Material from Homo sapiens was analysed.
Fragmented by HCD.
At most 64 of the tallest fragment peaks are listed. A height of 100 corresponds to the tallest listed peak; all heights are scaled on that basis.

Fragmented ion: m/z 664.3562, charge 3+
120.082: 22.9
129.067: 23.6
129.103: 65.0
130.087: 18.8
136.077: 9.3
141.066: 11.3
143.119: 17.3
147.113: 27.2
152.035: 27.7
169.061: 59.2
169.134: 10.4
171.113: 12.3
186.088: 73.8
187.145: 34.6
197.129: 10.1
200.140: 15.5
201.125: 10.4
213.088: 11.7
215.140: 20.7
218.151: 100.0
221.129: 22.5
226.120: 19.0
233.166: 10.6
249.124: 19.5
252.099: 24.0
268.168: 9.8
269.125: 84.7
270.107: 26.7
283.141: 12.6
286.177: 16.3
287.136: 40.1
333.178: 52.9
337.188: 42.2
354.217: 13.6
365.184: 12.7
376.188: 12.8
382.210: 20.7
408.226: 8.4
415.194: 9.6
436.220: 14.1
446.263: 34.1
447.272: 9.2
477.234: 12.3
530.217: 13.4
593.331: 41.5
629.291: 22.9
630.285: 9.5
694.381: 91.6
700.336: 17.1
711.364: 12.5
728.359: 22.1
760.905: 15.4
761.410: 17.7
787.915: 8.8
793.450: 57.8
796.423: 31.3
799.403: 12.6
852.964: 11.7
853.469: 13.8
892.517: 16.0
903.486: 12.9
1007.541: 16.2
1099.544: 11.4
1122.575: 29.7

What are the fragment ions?
147.113 [y1] | 218.151 [y2] | 333.178 [y3] | 446.263 [y4] | 593.331 [y5] | 694.381 [y6] | 793.450 [y7] | 892.517 [y8] | 1007.541 [y9] | 1122.575 [y10] | 711.364 [y13^2+] | 760.905 [y14^2+] | 796.423 [y15^2+] | 852.964 [y16^2+] | 903.486 [y17^2+] | 186.088 [b2] | 287.136 [b3] | 1099.544 [b11] | 129.103 [y1-H2O] | 130.087 [y1-NH3] | 200.140 [y2-H2O] | 201.125 [y2-NH3] | 787.915 [y15-NH3^2+] | 169.061 [b2-NH3] | 269.125 [b3-H2O] | 270.107 [b3-NH3] | 382.210 [b4-H2O] | 143.119 [int AV-CO] | 171.113 [int AV] | 187.145 [int TI-CO] | 197.129 [int TI-H2O] | 215.140 [int TI] | 221.129 [int TF-CO] | 249.124 [int TF] | 268.168 [int TIA-H2O] | 286.177 [int TIA] | 376.188 [int FID] | 415.194 [int GNKD] | 477.234 [int TFID] | 120.082 [Imm-F] | 761.410 [y14^2+ M+1] | 853.469 [y16^2+ M+1]

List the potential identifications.
GQTIAVGNKDDVVTFIDAK [very strong]

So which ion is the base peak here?
m/z 218.151 is identified as y2, representing the last 2 residues (AK), charge 1+.